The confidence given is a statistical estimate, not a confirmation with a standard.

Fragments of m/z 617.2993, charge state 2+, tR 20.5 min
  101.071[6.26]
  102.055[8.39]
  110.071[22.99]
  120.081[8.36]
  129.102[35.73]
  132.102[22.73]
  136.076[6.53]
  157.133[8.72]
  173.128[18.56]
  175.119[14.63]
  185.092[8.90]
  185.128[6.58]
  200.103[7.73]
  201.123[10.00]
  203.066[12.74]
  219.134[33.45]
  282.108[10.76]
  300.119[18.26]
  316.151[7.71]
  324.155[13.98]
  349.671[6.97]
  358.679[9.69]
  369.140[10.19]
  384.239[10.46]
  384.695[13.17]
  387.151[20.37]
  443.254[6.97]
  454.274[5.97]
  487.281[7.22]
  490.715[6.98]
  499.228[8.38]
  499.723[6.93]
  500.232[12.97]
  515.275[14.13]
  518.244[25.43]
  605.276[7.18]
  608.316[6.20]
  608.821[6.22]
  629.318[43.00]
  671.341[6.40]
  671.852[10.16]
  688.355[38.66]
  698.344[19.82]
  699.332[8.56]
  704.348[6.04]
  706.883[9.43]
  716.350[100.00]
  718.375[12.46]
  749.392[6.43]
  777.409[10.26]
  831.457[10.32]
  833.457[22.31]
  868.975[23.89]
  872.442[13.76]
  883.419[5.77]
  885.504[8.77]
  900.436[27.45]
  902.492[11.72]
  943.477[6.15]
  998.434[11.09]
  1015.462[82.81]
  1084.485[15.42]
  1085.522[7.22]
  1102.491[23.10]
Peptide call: RLNMNSPSDSI, probability 99%
Modified residues: none | Calculated monoisotopic mass: 1232.5819 Da | Mass error: +1.7 ppm | Share of listed intensity explained: 62% | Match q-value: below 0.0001 | Protein match: 2-dehydropantoate 2-reductase (Amuc_1859, B2UN62) | Protein positions: 301-311 | Precursor neutral mass: 1232.584 Da
Peak assignments:
mz,ion
132.102,y1+
185.092,SP internal
201.123,y2-H2O+
203.066,SD internal
219.134,y2+
282.108,PSD-H2O internal
300.119,PSD internal
316.151,y3-H2O+
349.671,b6-H2O++
358.679,b6++
384.239,b3+
387.151,SPSD internal
487.281,a4+
499.228,b9-H2O++
499.723,b9-NH3++
500.232,y5-H2O+
515.275,b4+
518.244,y5+
605.276,y6+
629.318,b5+
688.355,a6+
698.344,b6-H2O+
716.350,b6+
872.442,a8+
900.436,b8+
998.434,b9-NH3+
1015.462,b9+
1084.485,b10-H2O+
1102.491,b10+

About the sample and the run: The sample analysed here came from Akkermansia muciniphila ATCC BAA-835. Recorded for this sample: strain: MucT (ATCC BAA-835); material: cells; medium: basal medium; treatment: vehicle control; time: 21 h. The proteins had been digested by trypsin. The mass spectrometer used was Orbitrap Exploris 480, with HCD as the fragmentation method.